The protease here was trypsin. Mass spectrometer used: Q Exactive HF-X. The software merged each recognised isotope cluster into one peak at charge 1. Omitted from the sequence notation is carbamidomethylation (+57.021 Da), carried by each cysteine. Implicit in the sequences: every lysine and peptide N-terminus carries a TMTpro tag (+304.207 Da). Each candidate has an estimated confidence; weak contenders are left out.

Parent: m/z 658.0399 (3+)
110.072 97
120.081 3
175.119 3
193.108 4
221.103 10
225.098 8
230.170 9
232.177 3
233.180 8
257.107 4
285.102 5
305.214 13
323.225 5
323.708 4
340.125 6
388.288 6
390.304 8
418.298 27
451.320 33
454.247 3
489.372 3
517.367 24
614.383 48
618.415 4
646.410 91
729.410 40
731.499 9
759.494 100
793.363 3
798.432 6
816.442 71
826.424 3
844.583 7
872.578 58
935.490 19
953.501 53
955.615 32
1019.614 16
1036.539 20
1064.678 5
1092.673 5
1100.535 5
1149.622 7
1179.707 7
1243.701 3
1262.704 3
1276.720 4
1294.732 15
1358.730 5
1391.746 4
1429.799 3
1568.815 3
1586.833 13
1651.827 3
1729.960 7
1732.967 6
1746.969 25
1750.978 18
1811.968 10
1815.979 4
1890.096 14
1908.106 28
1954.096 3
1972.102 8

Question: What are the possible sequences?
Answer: LVELLM[Oxidation]HSDYK
Chance of being right: 99%

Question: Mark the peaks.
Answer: immonium H (110.072), int HS (225.098), int M[Oxidation]H-CO (257.107), int M[Oxidation]H (285.102), cleaved tag (305.214), int HSD (340.125), a1 (390.304), b1 (418.298), y1 (451.320), a2 (489.372), b2 (517.367), y2 (614.383), a3 (618.415), b3 (646.410), y3 (729.410), a4 (731.499), b4 (759.494), y4-H2O (798.432), y4 (816.442), a5 (844.583), b5 (872.578), y5-H2O (935.490), y5 (953.501), b6-CH4SO (955.615), b6 (1019.614), y6-CH4SO (1036.539), b7-CH4SO (1092.673), y6 (1100.535), y7-CH4SO (1149.622), b8-CH4SO (1179.707), b8 (1243.701), y8-CH4SO (1262.704), b9-CH4SO (1294.732), b9 (1358.730), y9-CH4SO (1391.746), p (1972.102)

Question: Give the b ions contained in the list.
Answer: b1, b2, b3, b4, b5, b6, b8 and b9.

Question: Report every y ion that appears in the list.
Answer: y1, y2, y3, y4, y5 and y6.

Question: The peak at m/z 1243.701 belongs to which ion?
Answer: The ion b8 accounts for m/z 1243.701: the first 8 residues (LVELLMHS), charge 1+.